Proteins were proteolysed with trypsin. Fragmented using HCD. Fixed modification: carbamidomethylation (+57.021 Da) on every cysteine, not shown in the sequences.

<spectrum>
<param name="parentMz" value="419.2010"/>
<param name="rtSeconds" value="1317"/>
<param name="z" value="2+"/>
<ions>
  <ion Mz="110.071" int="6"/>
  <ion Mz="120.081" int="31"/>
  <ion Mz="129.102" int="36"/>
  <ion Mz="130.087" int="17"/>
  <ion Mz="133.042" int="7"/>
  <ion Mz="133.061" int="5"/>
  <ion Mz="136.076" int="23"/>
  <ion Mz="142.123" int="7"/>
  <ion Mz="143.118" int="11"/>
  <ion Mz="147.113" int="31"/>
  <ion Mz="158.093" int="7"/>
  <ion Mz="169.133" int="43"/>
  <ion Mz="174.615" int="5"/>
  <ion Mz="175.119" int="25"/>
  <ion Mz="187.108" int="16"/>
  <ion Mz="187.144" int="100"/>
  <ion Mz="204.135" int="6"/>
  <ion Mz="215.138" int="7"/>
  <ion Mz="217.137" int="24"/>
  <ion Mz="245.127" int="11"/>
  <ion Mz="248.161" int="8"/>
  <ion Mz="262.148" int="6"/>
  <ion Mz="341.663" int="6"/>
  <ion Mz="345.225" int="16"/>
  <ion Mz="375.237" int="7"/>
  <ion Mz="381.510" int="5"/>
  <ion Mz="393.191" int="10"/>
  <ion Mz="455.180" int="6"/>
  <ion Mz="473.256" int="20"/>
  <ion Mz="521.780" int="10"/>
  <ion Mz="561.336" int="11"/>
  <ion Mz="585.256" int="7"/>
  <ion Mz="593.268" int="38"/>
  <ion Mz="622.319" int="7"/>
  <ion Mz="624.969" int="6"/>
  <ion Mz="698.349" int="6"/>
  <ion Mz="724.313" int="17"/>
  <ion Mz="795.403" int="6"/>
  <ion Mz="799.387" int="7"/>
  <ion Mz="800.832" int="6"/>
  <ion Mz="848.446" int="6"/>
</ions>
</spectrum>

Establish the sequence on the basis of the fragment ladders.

The precursor has m/z 419.2010 and charge 2+, which gives a neutral mass of 836.387 Da.

From a start of water plus a proton (19.018), the y ions read from the C-terminal end:
y1 175.119: +156.101 = R
y2 262.148: +87.029 = S
y3 393.191: +131.043 = M
y5 593.268: +200.077 = a gap consistent with A + E
y6 724.313: +131.045 = M
Beyond the last y ion, up to the whole peptide (MH+): 113.08 = L/I

From these steps alone: LM(200.077 Da)MSR. I and L are not distinguished.

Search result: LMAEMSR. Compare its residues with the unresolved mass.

Gap 200.077 -> AE (200.080)
Its calculated mass is 836.388 Da, and the precursor gives 836.387.

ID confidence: very high, 98%
Marked peaks:
y1-17 158.09
y1 175.12
a2 217.14
b2 245.13
y2 262.15
y3 393.19
y5 593.27
y6 724.31